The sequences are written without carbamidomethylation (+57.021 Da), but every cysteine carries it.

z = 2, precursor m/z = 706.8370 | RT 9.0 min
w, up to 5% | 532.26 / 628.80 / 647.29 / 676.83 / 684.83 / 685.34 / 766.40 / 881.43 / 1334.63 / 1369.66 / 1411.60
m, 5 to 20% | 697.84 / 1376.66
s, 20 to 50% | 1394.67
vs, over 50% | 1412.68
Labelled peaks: 697.84 (precursor-H2O++); 532.26 (b4+); 881.43 (y7+); 766.40 (y6+)
Candidate peptides:
- PRYDDRYGNTR | 0.60
Measured neutral mass: 1411.659 Da

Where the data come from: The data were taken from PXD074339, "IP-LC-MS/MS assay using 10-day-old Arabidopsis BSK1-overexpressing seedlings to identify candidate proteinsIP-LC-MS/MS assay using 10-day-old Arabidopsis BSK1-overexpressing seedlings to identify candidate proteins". The sample was taken from Arabidopsis thaliana. Recorded for this sample: material: seedlings; time: 10 days; extract: anti-GFP immunoprecipitation. Protease for the digest: trypsin. The instrument was timsTOF Pro, and the fragmentation method was CID.